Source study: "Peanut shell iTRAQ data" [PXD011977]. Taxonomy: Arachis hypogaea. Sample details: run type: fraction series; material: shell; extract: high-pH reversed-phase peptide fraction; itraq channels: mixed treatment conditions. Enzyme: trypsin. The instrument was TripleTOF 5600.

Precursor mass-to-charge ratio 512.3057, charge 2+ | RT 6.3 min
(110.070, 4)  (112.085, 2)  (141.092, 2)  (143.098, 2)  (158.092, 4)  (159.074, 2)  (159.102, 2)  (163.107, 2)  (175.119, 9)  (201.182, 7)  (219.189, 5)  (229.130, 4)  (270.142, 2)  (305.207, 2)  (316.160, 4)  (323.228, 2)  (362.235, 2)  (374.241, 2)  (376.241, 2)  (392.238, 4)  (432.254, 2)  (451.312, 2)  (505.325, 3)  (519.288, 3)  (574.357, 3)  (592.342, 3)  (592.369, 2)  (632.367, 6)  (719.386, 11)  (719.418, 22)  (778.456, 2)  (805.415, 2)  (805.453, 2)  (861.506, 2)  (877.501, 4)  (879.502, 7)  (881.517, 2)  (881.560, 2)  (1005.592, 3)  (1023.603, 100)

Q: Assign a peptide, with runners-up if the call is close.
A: [+304.2054]-SLSVSAR [99%]

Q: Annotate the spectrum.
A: 112.085 [imm R-NH3]; 158.092 [y1-NH3+]; 175.119 [y1+]; 229.130 [y2-NH3+]; 316.160 [y3-NH3+]; 392.238 [b1+]; 432.254 [y4+]; 505.325 [b2+]; 519.288 [y5+]; 574.357 [b3-H2O+]; 592.369 [b3+]; 632.367 [y6+]; 778.456 [b5+]; 1023.603 [p+]

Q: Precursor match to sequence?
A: The theoretical m/z is 512.3086, which gives an error of -5.7 ppm.

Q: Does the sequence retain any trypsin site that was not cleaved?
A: Zero.